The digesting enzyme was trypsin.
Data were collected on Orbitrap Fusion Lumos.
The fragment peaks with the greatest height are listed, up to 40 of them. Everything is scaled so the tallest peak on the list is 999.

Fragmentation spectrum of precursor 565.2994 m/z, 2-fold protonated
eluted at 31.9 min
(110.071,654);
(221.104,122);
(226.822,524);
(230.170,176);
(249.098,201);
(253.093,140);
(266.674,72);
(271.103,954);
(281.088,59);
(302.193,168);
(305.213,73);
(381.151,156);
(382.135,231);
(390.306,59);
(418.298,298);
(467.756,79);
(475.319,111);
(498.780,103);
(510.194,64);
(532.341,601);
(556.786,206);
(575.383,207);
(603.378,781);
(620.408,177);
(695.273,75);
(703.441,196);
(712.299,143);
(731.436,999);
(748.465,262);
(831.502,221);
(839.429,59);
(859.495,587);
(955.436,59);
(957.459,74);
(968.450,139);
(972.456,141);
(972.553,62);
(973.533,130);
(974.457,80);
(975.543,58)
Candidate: (tmtpro)-LGGAQQHD
Chance of being right: 99%
Runners-up: none in contention
Elemental formula: C41[13C]7H77N13[15N]2O16; Theoretical neutral mass: 1128.5848 Da; Precursor error: -0.5 ppm; Matched intensity: 72%; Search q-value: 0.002; Residues whose order the peaks leave open: none
Annotation: H immonium 110.071, y2-H2O 253.093, y2 271.103, intact tag 305.213, y3-H2O 381.151, y3-NH3 382.135, a1 390.306, b1 418.298, b2 475.319, b7²⁺ 498.780, y4-NH3 510.194, b3 532.341, parent-NH3²⁺ 556.786, a4 575.383, b4 603.378, y7-NH3 695.273, a5 703.441, y7 712.299, b5 731.436, a6 831.502, b6 859.495